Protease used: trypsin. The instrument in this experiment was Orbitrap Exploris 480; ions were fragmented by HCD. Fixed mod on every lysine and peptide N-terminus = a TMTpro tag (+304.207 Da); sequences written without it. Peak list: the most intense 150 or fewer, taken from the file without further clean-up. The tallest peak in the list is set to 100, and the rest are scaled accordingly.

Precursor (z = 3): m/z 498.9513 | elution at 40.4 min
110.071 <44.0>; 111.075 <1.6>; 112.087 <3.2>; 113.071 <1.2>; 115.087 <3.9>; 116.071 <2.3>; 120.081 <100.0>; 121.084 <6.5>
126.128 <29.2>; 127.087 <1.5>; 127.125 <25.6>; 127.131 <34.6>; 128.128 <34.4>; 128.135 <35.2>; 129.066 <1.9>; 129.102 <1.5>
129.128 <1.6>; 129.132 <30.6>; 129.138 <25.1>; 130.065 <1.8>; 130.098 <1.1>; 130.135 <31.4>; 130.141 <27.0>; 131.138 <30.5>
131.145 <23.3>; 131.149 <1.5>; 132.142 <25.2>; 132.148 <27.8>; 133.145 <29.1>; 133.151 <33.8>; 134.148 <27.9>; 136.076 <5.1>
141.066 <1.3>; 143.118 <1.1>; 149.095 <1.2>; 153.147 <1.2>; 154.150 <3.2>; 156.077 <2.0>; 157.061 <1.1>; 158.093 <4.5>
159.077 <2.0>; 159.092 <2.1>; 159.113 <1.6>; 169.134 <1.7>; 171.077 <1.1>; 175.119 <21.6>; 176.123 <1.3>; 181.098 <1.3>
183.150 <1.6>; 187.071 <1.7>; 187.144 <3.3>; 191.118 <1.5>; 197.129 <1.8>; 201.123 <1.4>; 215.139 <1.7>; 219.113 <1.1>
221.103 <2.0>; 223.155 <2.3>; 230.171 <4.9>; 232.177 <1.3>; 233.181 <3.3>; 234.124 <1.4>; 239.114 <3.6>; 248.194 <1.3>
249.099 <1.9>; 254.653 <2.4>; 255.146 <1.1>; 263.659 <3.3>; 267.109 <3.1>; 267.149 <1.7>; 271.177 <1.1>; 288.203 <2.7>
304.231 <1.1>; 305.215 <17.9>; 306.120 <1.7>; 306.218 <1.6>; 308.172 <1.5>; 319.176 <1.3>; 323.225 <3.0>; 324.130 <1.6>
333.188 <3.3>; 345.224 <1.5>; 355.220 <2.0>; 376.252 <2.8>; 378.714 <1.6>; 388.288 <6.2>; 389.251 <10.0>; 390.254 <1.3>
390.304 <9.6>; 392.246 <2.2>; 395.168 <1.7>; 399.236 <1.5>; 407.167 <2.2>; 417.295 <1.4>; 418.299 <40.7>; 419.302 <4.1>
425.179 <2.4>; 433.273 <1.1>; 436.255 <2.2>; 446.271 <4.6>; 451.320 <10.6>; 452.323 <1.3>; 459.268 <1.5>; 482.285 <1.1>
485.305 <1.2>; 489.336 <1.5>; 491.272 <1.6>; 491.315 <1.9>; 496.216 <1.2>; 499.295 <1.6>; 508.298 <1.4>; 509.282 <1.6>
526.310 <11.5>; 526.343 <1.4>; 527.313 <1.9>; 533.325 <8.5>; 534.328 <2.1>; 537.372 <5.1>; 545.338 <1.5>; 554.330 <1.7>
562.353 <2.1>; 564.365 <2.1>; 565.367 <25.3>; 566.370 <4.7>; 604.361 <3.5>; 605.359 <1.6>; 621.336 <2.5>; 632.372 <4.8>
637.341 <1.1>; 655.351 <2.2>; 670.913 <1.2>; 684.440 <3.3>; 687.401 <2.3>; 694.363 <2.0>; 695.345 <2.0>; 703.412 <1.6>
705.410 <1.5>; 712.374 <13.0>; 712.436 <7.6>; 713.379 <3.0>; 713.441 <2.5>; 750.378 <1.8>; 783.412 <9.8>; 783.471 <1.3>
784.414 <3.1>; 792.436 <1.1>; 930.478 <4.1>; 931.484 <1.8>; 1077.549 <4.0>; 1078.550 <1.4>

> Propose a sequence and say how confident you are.
#1 LFFAGEHTIR [99%]

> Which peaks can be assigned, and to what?
immonium H = 110.071, immonium H 13C = 111.075, immonium R-NH3 = 112.087, immonium F = 120.081, immonium F 13C = 121.084, reporter = 126.128, reporter = 127.125, reporter = 127.131, reporter = 128.128, reporter = 128.135, internal AG = 129.066, reporter = 129.128, reporter = 129.132, reporter = 129.138, reporter = 130.135, reporter = 130.141, reporter = 131.138, reporter = 131.145, reporter = 131.149, reporter = 132.142, reporter = 132.148, reporter = 133.145, reporter = 133.151, reporter = 134.148, y_1-NH3 = 158.093, internal GE-CO = 159.077, y_1 = 175.119, y_1 13C = 176.123, internal GE = 187.071, internal TI-CO = 187.144, internal FA-CO = 191.118, internal TI-H2O = 197.129, internal TI = 215.139, internal FA = 219.113, internal HT-H2O = 221.103, internal HT = 239.114, internal EH-H2O = 249.099, y_4-H2O^2 = 254.653, y_4-NH3^2 = 255.146, y_4^2 = 263.659, internal EH = 267.109, y_2-NH3 = 271.177, y_2 = 288.203, intact tag = 305.215, internal GEH-H2O = 306.120, intact tag 13C = 306.218, y_5-H2O^2 = 319.176, internal GEH = 324.130, y_3 = 389.251, y_3 13C = 390.254, a_1 = 390.304, internal AGEH = 395.168, b_1 = 418.299, b_1 13C = 419.302, internal GEHT = 425.179, y_4-H2O = 508.298, y_4-NH3 = 509.282, y_4 = 526.310, y_4 13C = 527.313, a_2 = 537.372, b_2 = 565.367, b_2 13C = 566.370, y_5-H2O = 637.341, y_5 = 655.351, a_3 = 684.440, y_6-H2O = 694.363, y_6-NH3 = 695.345, y_6 = 712.374, b_3 = 712.436, y_6 13C = 713.379, b_3 13C = 713.441, y_7 = 783.412, b_4 = 783.471, y_7 13C = 784.414, y_8 = 930.478, y_8 13C = 931.484, y_9 = 1077.549, y_9 13C = 1078.550

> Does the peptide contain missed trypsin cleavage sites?
Count: 0.

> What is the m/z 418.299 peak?
m/z 418.299 represents b_1, namely the first residue (L), charge 1+.